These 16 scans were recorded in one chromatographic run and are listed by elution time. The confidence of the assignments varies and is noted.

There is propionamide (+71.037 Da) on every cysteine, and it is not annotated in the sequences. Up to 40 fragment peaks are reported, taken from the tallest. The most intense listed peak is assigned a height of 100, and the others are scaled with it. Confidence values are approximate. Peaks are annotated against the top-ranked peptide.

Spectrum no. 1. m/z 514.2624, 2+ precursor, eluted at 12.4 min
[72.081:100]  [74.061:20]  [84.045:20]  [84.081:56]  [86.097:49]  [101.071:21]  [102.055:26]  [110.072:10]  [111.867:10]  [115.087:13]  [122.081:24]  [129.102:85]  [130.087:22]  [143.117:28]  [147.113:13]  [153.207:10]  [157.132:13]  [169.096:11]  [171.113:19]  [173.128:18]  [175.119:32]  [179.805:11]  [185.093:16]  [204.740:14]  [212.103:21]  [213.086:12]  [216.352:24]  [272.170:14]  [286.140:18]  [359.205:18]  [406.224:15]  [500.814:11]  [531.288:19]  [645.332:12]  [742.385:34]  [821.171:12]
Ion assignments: y1 +R at 175.119, y3 +PS at 359.205, y5 +AT at 531.288, y6 +N at 645.332, y7 +P at 742.385, b2 +VA at 171.113, b3 +D at 286.140, a2 at 143.117, Imm-V at 72.081, Imm-T at 74.061
Best hit: VADPNATPSR (confidence 0.90)

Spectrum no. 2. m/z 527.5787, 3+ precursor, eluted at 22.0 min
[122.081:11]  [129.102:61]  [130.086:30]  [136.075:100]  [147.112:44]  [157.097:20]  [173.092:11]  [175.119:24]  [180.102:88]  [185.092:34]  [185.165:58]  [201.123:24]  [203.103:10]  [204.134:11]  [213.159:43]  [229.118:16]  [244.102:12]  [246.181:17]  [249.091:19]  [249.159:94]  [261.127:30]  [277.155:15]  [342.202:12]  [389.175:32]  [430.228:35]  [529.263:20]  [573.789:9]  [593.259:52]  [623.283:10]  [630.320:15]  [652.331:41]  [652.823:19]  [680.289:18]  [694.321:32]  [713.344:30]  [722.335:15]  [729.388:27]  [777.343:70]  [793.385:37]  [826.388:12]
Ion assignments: y1 +K at 147.112, y2 +V at 246.181, y11^2 at 573.789, y13^2 +GT at 652.823, y1-18 at 129.102, y1-17 at 130.086, a2 at 249.091
Best hit: M[+15.9949]EGTGGRGEDDLTVK (confidence 0.90)

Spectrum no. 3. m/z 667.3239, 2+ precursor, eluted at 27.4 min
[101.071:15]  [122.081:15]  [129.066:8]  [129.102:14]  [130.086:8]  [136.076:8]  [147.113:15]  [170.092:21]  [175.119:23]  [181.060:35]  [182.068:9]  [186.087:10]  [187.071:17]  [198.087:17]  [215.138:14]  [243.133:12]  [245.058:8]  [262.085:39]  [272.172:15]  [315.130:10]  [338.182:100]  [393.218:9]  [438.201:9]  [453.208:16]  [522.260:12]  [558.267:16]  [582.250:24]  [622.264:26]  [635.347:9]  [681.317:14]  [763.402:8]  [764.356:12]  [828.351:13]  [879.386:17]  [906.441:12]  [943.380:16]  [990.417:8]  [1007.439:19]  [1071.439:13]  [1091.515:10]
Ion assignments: y1 +R at 175.119, y2 +P at 272.172, y8 at 906.441, y10 +GQ at 1091.515, b2 +IE at 243.133, a2 at 215.138, Imm-Q at 101.071
Best hit: IEGQSM[+15.9949]ESLAPR (confidence 0.70)
Probably mixed in: NM[+15.9949]QDM[+15.9949]VEDYR (2+), giving b2 at 262.085, y2 at 338.182, y3 at 453.208, y4 at 582.250, y5 at 681.317, y6 at 828.351, y7 at 943.380, y8 at 1071.439

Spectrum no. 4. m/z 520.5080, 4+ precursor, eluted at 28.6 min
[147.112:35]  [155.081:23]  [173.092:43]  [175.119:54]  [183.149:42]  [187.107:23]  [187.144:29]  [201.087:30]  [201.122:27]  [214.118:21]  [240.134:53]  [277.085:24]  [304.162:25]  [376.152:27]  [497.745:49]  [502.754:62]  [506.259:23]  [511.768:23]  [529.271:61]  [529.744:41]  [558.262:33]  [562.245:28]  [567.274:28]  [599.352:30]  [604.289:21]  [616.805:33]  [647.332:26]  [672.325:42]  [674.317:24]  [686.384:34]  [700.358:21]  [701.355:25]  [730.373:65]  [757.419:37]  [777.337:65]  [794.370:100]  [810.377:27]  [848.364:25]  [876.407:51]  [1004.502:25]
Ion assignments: y1 +K at 147.112, y5 at 647.332, y6 +M[+15.9949] at 794.370, y8 +PI at 1004.502, y8^2 at 502.754, b2 +M[+15.9949]E at 277.085, b3 +V at 376.152, y6-64 at 730.373, y6-17 at 777.337, b10-17^2 at 529.744
Best hit: M[+15.9949]EVATKVEGNPIM[+15.9949]QDEKK (confidence 0.90)

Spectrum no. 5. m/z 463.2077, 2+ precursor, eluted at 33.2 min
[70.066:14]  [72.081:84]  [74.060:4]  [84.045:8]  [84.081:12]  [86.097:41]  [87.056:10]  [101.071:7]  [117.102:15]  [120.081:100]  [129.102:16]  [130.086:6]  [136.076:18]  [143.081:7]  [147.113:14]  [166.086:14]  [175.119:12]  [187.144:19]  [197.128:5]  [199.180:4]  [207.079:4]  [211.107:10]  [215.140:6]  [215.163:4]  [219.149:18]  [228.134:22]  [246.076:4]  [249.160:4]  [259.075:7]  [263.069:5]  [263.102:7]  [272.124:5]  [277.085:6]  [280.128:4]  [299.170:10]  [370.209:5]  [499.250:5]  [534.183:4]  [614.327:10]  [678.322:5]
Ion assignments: y1 +F at 166.086, y2 +N at 280.128, b2 +VQ at 228.134, b3 +A at 299.170, b4 +A at 370.209, b5 +E at 499.250, y2-17 at 263.102, b2-17 at 211.107, internal AA at 143.081, internal EM[+15.9949]-18 at 259.075, internal AAE at 272.124, internal EM[+15.9949] at 277.085, Imm-V at 72.081, Imm-E-18 at 84.045, Imm-N at 87.056, Imm-Q at 101.071, Imm-F at 120.081
Best hit: VQAAEM[+15.9949]NF (confidence 0.90)

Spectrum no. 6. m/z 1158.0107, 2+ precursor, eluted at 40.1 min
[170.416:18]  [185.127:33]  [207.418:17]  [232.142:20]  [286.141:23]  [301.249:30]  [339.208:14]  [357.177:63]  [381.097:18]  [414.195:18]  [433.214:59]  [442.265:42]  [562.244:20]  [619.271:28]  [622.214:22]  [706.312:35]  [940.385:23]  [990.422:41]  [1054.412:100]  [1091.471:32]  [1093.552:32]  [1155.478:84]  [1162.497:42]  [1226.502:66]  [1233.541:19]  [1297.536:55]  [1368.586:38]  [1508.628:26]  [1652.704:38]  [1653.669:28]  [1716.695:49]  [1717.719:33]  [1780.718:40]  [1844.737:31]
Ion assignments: none
Best hit: none found

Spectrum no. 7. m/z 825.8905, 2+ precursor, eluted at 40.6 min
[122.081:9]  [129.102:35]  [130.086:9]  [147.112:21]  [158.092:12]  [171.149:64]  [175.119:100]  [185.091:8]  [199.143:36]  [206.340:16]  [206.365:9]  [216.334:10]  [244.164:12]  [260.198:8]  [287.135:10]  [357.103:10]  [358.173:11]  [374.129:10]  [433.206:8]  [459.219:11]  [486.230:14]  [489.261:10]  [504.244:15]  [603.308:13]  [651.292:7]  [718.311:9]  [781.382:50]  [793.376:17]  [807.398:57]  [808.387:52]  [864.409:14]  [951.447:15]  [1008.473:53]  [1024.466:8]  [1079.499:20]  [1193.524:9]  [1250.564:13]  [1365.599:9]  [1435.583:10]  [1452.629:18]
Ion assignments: none
Best hit: no confident match

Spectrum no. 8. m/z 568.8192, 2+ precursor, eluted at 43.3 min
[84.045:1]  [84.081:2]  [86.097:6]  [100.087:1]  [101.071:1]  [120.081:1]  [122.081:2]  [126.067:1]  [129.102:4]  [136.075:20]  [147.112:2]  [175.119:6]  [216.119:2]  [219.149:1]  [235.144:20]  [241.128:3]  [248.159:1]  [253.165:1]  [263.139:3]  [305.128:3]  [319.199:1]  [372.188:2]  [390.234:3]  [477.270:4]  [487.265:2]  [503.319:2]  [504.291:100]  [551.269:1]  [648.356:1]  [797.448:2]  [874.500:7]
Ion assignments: none
Best hit: unknown

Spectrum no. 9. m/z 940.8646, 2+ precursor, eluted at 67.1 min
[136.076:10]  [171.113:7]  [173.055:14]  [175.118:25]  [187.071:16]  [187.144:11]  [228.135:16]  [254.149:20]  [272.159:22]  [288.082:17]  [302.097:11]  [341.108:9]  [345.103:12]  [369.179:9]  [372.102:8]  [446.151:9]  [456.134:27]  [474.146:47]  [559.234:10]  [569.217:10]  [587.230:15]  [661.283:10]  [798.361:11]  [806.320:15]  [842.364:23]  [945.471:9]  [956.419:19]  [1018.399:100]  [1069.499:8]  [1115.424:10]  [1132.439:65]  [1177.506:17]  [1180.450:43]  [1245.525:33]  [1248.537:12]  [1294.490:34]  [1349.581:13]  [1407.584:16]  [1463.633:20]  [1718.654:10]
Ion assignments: none
Best hit: no peptide assigned

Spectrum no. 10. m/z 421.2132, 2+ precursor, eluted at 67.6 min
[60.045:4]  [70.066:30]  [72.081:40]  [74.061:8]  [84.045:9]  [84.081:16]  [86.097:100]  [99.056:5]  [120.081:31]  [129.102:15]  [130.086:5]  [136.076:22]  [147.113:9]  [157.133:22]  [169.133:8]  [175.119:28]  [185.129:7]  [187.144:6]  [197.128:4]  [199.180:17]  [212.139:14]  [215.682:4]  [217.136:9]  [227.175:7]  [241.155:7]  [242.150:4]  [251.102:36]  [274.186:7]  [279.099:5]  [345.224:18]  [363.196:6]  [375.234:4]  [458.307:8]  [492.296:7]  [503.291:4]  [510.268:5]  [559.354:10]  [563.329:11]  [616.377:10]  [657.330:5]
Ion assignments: y1 +R at 175.119, y4 +GFL at 492.296, y5 +A at 563.329, b2 +DY at 279.099, a2 at 251.102, Imm-L/I at 86.097, Imm-F at 120.081, Imm-Y at 136.076
Best hit: DYAGFLR (confidence 0.40)

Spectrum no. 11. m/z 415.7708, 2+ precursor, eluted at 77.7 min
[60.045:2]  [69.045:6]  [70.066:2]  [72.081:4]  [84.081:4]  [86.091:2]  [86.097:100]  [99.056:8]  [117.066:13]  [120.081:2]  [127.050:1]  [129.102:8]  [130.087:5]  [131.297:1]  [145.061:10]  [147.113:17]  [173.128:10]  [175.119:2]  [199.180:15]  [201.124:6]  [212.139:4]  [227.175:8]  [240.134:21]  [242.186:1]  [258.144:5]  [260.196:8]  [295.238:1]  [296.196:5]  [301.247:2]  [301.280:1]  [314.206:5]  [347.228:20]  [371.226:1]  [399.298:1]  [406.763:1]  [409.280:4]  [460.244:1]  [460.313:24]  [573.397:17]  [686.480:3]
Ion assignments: y1 +K at 147.113, y2 +L at 260.196, y3 +S at 347.228, y4 +I at 460.313, y5 +L at 573.397, y6 +L at 686.480, b2 +GS at 145.061, b3 +L at 258.144, b4 +L at 371.226, y1-18 at 129.102, y1-17 at 130.087, y2-18 at 242.186, b2-18 at 127.050, b3-18 at 240.134, a2 at 117.066, precursor-18^2 at 406.763, internal SL-28 at 173.128, internal LL-28 at 199.180, internal SL at 201.124, internal LL at 227.175, internal SLL-18 at 296.196, internal SLL at 314.206, Imm-S at 60.045, Imm-K-17 at 84.081, Imm-L/I at 86.097
Best hit: GSLLISLK (confidence 0.95)

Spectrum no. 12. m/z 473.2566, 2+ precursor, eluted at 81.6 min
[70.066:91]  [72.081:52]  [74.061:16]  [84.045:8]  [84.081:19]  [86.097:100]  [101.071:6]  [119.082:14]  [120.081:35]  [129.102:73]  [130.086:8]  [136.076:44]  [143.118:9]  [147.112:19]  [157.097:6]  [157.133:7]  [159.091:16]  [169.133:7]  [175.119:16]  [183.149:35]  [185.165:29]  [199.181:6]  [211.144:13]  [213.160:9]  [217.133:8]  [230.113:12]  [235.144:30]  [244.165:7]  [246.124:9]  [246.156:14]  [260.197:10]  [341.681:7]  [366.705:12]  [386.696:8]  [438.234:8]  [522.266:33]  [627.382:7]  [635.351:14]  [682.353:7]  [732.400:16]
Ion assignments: none
Best hit: not identified

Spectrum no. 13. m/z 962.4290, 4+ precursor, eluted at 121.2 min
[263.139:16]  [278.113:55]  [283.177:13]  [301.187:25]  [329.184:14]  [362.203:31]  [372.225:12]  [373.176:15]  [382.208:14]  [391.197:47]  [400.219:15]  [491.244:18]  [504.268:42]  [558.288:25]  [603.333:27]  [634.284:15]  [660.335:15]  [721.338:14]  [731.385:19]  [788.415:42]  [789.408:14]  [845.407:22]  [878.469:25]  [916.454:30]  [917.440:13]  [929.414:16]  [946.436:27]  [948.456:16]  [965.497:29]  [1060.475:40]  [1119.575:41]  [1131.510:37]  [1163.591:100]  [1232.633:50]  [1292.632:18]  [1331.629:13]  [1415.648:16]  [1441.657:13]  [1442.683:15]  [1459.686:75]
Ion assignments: none
Best hit: unidentified

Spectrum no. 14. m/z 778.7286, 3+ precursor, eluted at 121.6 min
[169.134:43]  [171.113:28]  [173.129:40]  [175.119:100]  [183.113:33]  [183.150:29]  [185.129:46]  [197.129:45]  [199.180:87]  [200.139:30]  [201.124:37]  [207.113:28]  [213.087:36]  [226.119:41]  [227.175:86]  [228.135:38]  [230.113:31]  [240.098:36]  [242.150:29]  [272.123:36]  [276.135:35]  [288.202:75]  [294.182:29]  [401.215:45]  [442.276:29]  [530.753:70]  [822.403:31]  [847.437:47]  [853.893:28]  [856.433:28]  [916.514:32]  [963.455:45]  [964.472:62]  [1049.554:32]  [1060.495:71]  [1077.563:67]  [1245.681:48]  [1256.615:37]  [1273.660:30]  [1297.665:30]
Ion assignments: none
Best hit: no confident match

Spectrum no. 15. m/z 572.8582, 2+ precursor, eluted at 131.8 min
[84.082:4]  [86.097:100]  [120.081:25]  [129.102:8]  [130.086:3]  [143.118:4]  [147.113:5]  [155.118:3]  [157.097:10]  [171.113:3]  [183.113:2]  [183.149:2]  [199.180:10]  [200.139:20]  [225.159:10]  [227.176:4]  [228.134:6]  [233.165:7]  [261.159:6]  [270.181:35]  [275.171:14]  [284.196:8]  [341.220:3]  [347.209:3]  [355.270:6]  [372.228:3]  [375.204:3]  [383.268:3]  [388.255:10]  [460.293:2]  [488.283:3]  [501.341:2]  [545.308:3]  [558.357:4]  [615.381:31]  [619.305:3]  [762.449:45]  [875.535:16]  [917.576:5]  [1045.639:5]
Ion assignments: none
Best hit: unassigned

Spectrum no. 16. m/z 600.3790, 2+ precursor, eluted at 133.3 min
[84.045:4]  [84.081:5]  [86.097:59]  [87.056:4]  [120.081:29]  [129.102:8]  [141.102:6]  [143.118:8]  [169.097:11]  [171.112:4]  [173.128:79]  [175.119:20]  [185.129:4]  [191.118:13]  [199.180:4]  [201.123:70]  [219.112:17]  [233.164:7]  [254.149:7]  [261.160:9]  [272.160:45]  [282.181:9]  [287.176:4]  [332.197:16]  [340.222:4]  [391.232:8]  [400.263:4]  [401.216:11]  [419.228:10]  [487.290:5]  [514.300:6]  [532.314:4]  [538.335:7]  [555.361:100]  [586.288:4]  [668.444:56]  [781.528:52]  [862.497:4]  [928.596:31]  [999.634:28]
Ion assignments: none
Best hit: no reliable match

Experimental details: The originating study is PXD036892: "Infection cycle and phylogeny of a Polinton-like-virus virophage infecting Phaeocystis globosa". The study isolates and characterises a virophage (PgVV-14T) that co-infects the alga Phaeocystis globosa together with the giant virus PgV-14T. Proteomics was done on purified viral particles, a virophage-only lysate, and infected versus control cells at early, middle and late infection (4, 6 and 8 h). Viral lysates: SDS lysis, SDS-PAGE and in-gel trypsin digestion, 60 min gradient. Cells: SDS lysis, bead beating and sonication, S-Trap in-solution trypsin digestion, 120 min gradient. Nano-LC-MS/MS on Q Exactive Plus or HF, positive mode, data-dependent HCD. Experimental condition: method: Q Exactive HF. Enzyme: trypsin. The spectra were recorded with HCD fragmentation.